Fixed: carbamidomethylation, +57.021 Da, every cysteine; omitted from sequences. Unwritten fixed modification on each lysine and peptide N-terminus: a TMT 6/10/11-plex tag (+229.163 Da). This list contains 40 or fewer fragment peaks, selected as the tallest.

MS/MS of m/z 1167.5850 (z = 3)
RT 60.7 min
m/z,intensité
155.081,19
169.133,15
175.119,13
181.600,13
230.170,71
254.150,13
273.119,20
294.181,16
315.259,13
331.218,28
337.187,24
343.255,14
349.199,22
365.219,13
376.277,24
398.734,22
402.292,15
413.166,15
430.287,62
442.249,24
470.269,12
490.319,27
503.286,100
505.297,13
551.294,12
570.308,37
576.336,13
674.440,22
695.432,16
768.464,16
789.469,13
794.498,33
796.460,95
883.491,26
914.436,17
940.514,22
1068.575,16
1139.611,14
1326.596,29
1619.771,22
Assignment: LCPPVSGQAAMDIVVNPPVPGEESFEQFTR, 90%
PTMs: only the fixed ones; Molecular formula: C152[13C]4H243N38[15N]O48S2; Calculated monoisotopic mass: 3499.7319 Da; Matched intensity: 54%
Annotation: 175.119 y1, 230.170 tag ion, 254.150 int(VPG), 273.119 int(SGQ), 294.181 int(PPV), 315.259 a1, 343.255 b1, 413.166 int(PGEE), 503.286 b2, 551.294 y4, 768.464 a5, 796.460 b5, 883.491 b6, 914.436 y7, 940.514 b7, 1068.575 b8, 1139.611 b9, 1326.596 y11, 1619.771 y14

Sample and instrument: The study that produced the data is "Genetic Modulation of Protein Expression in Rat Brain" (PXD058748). The sample derives from Rattus norvegicus. Sample details: material: whole brain. The proteins were cleaved with trypsin. These are HCD spectra acquired on Orbitrap Fusion.